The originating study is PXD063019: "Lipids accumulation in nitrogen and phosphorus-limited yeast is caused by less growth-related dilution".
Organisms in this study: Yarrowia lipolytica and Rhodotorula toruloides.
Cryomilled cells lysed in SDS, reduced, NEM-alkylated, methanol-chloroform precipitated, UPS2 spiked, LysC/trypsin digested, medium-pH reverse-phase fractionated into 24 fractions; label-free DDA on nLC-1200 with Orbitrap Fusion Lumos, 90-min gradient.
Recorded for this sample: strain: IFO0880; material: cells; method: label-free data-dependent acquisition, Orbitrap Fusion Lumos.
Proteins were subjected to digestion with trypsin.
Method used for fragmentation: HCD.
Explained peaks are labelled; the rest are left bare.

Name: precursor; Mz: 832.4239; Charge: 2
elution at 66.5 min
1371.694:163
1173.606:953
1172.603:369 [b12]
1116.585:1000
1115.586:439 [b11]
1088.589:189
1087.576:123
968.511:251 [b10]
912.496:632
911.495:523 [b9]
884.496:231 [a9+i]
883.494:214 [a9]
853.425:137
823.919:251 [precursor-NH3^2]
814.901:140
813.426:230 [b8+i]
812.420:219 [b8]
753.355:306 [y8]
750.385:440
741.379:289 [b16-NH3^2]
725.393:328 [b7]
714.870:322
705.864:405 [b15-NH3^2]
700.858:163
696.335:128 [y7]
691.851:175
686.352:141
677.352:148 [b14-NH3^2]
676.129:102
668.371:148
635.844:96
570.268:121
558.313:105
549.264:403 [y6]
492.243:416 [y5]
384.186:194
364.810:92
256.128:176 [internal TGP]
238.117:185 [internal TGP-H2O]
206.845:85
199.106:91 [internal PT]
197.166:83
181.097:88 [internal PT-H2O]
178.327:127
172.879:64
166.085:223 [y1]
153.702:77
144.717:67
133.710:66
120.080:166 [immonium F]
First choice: IRETGPASVGFGPTGAF
How sure: 90%
PTMs: none | Elemental formula: C75H114N20O23 | Calculated monoisotopic mass: 1662.8366 Da | Precursor error: -2.0 ppm | Explained intensity: 50% | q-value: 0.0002 | Peptide ends: one end was not made by the enzyme